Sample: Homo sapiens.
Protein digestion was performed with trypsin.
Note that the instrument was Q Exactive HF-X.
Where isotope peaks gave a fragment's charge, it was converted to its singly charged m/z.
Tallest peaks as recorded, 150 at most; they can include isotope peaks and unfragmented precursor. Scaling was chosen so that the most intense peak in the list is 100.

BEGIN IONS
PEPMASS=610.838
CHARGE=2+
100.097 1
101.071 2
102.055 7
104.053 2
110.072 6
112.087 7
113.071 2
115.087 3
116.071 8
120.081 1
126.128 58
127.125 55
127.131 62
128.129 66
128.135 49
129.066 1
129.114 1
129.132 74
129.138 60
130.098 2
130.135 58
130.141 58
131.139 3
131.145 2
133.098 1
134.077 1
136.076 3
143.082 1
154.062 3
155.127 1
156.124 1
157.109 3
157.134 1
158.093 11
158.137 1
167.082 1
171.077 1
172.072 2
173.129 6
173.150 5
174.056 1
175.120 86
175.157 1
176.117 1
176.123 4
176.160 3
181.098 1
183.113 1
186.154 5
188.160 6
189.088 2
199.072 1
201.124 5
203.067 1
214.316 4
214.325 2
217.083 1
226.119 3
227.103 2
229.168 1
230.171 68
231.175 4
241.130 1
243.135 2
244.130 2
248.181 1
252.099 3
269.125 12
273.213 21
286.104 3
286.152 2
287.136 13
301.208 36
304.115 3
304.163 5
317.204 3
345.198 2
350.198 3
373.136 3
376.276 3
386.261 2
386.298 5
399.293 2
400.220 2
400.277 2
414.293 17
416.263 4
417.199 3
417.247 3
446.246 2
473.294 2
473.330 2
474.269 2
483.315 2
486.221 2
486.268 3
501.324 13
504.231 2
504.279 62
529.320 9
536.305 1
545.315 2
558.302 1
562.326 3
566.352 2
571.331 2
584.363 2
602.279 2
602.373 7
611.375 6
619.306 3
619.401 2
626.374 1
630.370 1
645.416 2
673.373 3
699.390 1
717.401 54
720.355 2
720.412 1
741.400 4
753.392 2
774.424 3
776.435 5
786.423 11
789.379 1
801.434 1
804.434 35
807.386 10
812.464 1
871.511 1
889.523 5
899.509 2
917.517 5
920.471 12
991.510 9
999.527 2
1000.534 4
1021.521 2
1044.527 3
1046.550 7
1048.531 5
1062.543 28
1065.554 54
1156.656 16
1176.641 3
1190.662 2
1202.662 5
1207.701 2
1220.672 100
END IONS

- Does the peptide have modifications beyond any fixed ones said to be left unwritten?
  Yes, list a TMT 6/10/11-plex tag on the N-terminus.

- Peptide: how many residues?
  Residue count: 9.

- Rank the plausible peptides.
  [+229.1629]-ALSTDSIER
Reliability: high, 99%

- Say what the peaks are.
  175.120 -> y1, 304.163 -> y2, 417.247 -> y3, 504.279 -> y4, 619.306 -> y5, 720.355 -> y6, 807.386 -> y7, 920.471 -> y8, 301.208 -> b1, 414.293 -> b2, 501.324 -> b3, 602.373 -> b4, 717.401 -> b5, 804.434 -> b6, 917.517 -> b7, 157.109 -> y1-H2O, 158.093 -> y1-NH3, 286.152 -> y2-H2O, 287.136 -> y2-NH3, 400.220 -> y3-NH3, 486.268 -> y4-H2O, 244.130 -> y4-NH3++, 602.279 -> y5-NH3, 789.379 -> y7-H2O, 483.315 -> b3-H2O, 584.363 -> b4-H2O, 699.390 -> b5-H2O, 786.423 -> b6-H2O, 899.509 -> b7-H2O, 273.213 -> a1, 386.298 -> a2, 473.330 -> a3, 776.435 -> a6, 889.523 -> a7, 1220.672 -> prec, 171.077 -> ST-H2O internal, 173.129 -> LS-CO internal, 183.113 -> LS-H2O internal, 189.088 -> ST internal, 199.072 -> TD-H2O internal, 201.124 -> LS internal, 203.067 -> DS internal, 217.083 -> TD internal, 243.135 -> IE internal, 286.104 -> STD-H2O internal, 304.115 -> STD internal, 417.199 -> LSTD internal, 102.055 -> immonium E, 112.087 -> immonium R-NH3, 129.114 -> immonium R, 230.171 -> cleaved tag, 126.128 -> tag reporter, 127.125 -> tag reporter, 127.131 -> tag reporter, 128.129 -> tag reporter, 128.135 -> tag reporter, 129.132 -> tag reporter, 129.138 -> tag reporter, 130.135 -> tag reporter, 130.141 -> tag reporter, 131.139 -> tag reporter, 131.145 -> tag reporter, 176.123 -> y1 isotope, 231.175 -> cleaved tag isotope